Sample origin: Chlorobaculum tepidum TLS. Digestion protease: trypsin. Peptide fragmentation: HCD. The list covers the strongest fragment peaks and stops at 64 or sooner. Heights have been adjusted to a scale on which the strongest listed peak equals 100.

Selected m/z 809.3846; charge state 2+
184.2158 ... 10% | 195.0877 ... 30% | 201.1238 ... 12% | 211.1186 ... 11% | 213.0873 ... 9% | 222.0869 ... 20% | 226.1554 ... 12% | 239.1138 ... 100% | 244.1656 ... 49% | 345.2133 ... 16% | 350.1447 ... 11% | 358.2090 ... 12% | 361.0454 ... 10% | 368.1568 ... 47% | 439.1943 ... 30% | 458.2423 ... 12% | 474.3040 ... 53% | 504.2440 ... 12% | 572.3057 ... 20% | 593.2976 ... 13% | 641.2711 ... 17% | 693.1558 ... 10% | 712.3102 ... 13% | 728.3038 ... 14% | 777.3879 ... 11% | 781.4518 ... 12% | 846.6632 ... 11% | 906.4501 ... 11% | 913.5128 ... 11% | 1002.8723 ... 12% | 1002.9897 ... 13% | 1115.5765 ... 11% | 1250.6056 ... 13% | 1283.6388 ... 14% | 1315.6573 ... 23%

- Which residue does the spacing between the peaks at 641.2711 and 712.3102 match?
  Gap of 71.0391 observed, consistent with residue mass 71.0371 for alanine (A).

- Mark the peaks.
  a2	211.1186
y2-H2O	226.1554
b2	239.1138
y2	244.1656
y3	345.2133
b3-H2O	350.1447
b3	368.1568
b4	439.1943
y5	593.2976
b6	641.2711
b7	712.3102
prec-CH4SO(2+)	777.3879
y11-CH4SO	1115.5765
y12	1250.6056
y13-CH4SO	1315.6573

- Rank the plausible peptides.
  {"THEAMAALAETM[+15.9949]TPK": "confident"}